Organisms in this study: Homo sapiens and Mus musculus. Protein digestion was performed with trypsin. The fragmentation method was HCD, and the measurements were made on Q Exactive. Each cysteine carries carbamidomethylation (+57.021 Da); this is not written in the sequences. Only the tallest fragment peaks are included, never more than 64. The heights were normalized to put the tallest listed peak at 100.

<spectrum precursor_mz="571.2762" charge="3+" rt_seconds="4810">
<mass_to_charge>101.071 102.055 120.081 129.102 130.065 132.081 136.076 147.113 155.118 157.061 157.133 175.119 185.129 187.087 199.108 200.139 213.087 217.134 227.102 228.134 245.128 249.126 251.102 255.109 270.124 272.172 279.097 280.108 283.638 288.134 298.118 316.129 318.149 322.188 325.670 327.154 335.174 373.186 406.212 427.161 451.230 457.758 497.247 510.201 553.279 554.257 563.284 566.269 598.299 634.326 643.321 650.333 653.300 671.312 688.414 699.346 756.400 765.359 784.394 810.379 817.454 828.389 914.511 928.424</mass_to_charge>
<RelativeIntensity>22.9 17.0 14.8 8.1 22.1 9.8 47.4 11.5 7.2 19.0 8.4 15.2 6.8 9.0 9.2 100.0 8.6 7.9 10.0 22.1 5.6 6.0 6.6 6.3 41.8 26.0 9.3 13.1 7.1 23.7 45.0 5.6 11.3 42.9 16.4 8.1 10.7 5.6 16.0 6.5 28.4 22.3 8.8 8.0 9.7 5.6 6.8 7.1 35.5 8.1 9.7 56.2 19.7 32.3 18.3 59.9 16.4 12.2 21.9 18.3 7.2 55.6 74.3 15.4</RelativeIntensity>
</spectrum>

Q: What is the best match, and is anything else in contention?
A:
* DRPQSSIYDPFAGMK (confidence 99%)

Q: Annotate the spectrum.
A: 650.33 [y6]; 136.08 [Imm-Y]; 671.31 [b6]; 101.07 [Imm-Q]; 784.39 [b7]; 653.30 [b6-H2O]; 325.67 [y6²⁺]; 756.40 [a7]; 406.21 [y4]; 928.42 [y8]; 120.08 [Imm-F]; 765.36 [y7]; 147.11 [y1]; 318.15 [y3-NH3]; 335.17 [y3]; 553.28 [y5]; 497.25 [b4]; 129.10 [y1-H2O]; 327.15 [b6-H2O²⁺]; 283.64 [b5-H2O²⁺]; 566.27 [b5-H2O]; 255.11 [b2-NH3]; 249.13 [b4²⁺]; 373.19 [int PFAG]

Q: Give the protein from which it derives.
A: Phosphoinositide 3-kinase adapter protein 1 (PIK3AP1, Q6ZUJ8, Homo sapiens), residues 587 to 601.

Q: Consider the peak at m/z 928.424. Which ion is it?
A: That peak, m/z 928.424, is y8: the last 8 residues (YDPFAGMK), charge 1+.

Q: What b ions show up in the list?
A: b4, b6 and b7.

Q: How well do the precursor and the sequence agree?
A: Using the theoretical m/z of 571.2751, one obtains an error of +1.9 ppm.